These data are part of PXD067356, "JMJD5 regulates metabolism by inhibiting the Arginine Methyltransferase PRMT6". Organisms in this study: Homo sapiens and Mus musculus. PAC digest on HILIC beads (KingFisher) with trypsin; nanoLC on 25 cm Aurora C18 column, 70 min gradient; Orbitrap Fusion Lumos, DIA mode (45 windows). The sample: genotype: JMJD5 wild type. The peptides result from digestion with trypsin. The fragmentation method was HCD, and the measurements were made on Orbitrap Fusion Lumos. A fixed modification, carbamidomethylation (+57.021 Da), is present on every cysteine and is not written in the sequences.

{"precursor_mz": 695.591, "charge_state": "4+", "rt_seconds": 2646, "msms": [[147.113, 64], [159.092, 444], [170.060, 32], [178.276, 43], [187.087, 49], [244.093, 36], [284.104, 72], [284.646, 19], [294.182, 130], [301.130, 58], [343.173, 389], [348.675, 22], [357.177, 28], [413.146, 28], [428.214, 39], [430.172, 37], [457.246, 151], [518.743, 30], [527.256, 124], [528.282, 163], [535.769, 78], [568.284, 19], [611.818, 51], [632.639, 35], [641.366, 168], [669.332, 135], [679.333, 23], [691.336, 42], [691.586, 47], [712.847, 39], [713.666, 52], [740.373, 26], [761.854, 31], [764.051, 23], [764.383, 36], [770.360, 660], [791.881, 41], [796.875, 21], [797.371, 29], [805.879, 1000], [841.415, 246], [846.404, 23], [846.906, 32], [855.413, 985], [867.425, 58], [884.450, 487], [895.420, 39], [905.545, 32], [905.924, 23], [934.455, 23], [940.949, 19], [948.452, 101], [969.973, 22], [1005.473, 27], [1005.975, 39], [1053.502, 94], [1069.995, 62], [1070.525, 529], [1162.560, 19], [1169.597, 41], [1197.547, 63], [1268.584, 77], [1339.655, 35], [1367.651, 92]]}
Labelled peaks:
- 147.113: y(1)
- 159.092: imm W
- 244.093: int NE
- 284.646: b(5)^2+
- 294.182: y(2)
- 301.130: int WN
- 343.173: b(3)
- 348.675: b(6)^2+
- 357.177: int NEL
- 428.214: int NELA
- 430.172: int WNE
- 457.246: y(3)
- 527.256: y(8)-NH3^2+
- 528.282: y(4)
- 535.769: y(8)^2+
- 568.284: b(5)
- 611.818: b(10)^2+
- 632.639: b(16)^3+
- 641.366: y(5)
- 669.332: b(11)^2+
- 691.336: p-NH3^4+
- 691.586: p-NH3^4+ 13C
- 712.847: b(12)^2+
- 713.666: b(18)^3+
- 761.854: b(13)-NH3^2+
- 770.360: b(13)^2+
- 796.875: b(14)-H2O^2+
- 797.371: b(14)-NH3^2+
- 805.879: b(14)^2+
- 846.404: b(15)-H2O^2+
- 846.906: b(15)-NH3^2+
- 855.413: b(15)^2+
- 867.425: y(7)-NH3
- 884.450: y(7)
- 948.452: b(16)^2+
- 1005.473: b(17)^2+
- 1005.975: b(17)^2+ 13C
- 1053.502: y(8)-NH3
- 1069.995: b(18)^2+
- 1070.525: y(8)
- 1169.597: y(9)
Sequences that fit:
- RADPQQLRQEDSDAVWNELAYFK (prob. 99%)
Monoisotopic mass: 2778.3362 Da; Share of listed intensity explained: 86%; Bonds covered: 16 of 22; Protein: Centlein (CNTLN, Q9NXG0); Location: 597-619; Order taken from the database: R1-D3, P4-Q5, L7-E10